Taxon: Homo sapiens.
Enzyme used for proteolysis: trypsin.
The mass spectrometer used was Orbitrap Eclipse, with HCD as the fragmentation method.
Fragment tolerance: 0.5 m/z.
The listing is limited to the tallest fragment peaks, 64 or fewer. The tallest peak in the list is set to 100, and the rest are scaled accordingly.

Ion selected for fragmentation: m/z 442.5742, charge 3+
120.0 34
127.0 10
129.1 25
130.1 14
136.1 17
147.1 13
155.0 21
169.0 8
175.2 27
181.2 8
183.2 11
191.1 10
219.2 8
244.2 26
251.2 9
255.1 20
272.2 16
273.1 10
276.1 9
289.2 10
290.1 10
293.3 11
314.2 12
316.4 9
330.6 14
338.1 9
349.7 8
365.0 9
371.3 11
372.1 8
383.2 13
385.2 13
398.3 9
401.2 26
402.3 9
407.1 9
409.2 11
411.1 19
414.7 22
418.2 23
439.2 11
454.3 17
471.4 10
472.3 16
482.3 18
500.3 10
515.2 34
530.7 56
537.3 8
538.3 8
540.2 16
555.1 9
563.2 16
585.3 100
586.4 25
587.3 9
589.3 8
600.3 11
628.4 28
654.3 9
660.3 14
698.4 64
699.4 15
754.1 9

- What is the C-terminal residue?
  Lysine (K).

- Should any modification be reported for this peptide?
  No, nothing to report.

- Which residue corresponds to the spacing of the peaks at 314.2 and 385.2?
  Measured gap 71.0 versus residue mass 71.0: a match to alanine (A).

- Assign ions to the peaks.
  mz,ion
147.1,y1
244.2,y2
698.4,y6
349.7,y6++
407.1,y7++
314.2,b3
385.2,b4
628.4,b6
183.2,b2-H2O
471.4,y4 or y8++
699.4,y6 M+1

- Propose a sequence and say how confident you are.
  {"EALAENNLNLPK": "95%"}

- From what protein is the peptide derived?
  Interleukin-6 (IL6, P05231), residues 83 to 94.

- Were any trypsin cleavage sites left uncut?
  The peptide contains none.